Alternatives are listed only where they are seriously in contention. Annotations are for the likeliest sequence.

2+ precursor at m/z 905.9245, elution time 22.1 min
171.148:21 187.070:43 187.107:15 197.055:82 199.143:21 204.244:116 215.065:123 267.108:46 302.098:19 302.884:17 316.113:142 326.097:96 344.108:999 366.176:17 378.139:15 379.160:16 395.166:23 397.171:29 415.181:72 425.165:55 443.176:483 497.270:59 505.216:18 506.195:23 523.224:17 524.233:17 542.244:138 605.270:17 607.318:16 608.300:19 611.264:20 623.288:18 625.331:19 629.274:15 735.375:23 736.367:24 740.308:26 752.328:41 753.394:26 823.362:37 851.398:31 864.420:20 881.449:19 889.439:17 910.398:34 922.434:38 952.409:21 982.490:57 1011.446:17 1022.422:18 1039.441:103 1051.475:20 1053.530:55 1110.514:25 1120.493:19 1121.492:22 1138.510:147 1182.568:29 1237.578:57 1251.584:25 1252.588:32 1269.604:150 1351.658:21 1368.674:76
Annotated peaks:
y4: 497.270
y5: 625.331
y6: 753.394
y7: 881.449
y8: 982.490
y9: 1053.530
y10: 1182.568
y11: 1269.604
y12: 1368.674
b2: 215.065
b3: 344.108
b4: 443.176
b5: 542.244
b6: 629.274
y5-H2O: 607.318
y5-NH3: 608.300
y6-H2O: 735.375
y6-NH3: 736.367
y7-NH3: 864.420
y11-H2O: 1251.584
y11-NH3: 1252.588
y12-NH3: 1351.658
b2-H2O: 197.055
b3-H2O: 326.097
b4-H2O: 425.165
b5-H2O: 524.233
b6-H2O: 611.264
b7-H2O: 740.308
a2: 187.070
a3: 316.113
a4: 415.181
int(VV-CO): 171.148
int(VS): 187.107
int(VV): 199.143
int(HE): 267.108
int(HEV): 366.176
int(QHE): 395.166
int(QQHE): 523.224
Sequence: (ac)-DGEVVSEATQQQHEVL
ID confidence: probable, 85%
Precursor error: -2.0 ppm | Cleavages seen: 11 of 15 | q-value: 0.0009 | Measured neutral mass: 1809.834 Da

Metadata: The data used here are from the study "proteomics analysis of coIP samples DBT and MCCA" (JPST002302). In terms of species, the sample is from Mus musculus. The sample: genotype: wild type; treatment: anti-DBT antibody pull-down. The peptides come from proteins digested with trypsin. Note that the data were acquired on Q Exactive with HCD fragmentation.